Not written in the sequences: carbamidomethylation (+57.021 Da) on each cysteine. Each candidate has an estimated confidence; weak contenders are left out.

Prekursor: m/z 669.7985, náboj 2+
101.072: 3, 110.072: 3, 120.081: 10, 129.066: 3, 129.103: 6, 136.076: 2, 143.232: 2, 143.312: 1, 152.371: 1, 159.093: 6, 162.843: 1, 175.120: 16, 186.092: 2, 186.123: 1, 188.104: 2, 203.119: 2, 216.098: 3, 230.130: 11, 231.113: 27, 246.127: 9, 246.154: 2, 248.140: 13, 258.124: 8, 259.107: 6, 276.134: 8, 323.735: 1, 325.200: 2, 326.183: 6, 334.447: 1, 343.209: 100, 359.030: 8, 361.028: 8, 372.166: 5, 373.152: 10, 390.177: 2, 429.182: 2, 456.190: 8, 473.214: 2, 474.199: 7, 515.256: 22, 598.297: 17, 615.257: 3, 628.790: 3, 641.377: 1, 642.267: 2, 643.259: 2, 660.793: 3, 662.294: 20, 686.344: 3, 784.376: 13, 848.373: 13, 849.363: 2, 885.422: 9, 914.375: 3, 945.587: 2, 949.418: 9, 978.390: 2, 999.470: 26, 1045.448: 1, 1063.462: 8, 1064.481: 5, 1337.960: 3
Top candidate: QFNTWM(ox)GDPAR, very high, 99%
Mods: oxidation on M6
Molecular formula: C58H83N17O18S
Monoisotopic mass: 1337.5823 Da
Bond coverage: 8 of 10
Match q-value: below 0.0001
Residues the ladder does not order: Q1-F2, G7-D8
Assigned peaks:
101.072  a1
120.081  imm. F
159.093  imm. W
175.120  y1
188.104  internal-NT-CO
216.098  internal-NT
246.154  y2
248.140  a2
258.124  b2-H2O
259.107  b2-NH3
276.134  b2
325.200  y3-H2O
326.183  y3-NH3
343.209  y3
372.166  b3-H2O
373.152  b3-NH3
390.177  b3
473.214  b4-H2O
474.199  b4-NH3
515.256  y5
598.297  y6-CH4SO
660.793  prec-H2O++
662.294  y6
784.376  y7-CH4SO
848.373  y7
885.422  y8-CH4SO
949.418  y8
999.470  y9-CH4SO
1045.448  y9-H2O
1063.462  y9

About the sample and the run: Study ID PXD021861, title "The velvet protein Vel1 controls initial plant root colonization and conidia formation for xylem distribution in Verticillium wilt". Sample from Verticillium dahliae JR2. Experimental condition: strain: JR2; material: mycelium; medium: potato dextrose medium; time: 72 h growth; extract: GFP-Trap affinity pull-down. The protein sample was treated with trypsin for digestion. The instrument used was Q Exactive HF. Where isotope peaks gave a fragment's charge, it was converted to its singly charged m/z.